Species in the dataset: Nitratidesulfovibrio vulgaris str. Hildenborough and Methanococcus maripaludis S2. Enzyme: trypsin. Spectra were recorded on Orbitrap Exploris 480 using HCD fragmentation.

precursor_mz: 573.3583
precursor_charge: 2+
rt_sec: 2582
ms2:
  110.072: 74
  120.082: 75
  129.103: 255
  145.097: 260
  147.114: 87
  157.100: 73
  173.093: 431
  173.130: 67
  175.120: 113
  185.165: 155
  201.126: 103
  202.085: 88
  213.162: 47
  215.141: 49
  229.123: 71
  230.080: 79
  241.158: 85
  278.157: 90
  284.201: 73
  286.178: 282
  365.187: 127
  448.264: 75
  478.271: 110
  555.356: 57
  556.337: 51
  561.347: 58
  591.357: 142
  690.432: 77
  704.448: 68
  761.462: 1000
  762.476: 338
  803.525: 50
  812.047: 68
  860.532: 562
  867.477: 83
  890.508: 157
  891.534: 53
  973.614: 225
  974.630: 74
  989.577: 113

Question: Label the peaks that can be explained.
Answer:
147.11: y1 +K
278.16: y2 +M
365.19: y3 +S
478.27: y4 +L
591.36: y5 +L
704.45: y6 +I
761.46: y7 +G
860.53: y8 +V
973.61: y9 +I
173.09: b2 +TA
286.18: b3 +I
555.36: b6 +VGI
129.10: y1-H2O
145.10: a2
173.13: internal LS-CO
185.17: internal IV-CO
201.13: internal LS
213.16: internal IV
284.20: internal AIV

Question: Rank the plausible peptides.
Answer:
* TAIVGILLSMK [0.99]
Likely co-fragmented peptide: GVVESLLGIMK [z=2] - b2 157.10, y4 448.26, y5 561.35, y8 890.51, y9 989.58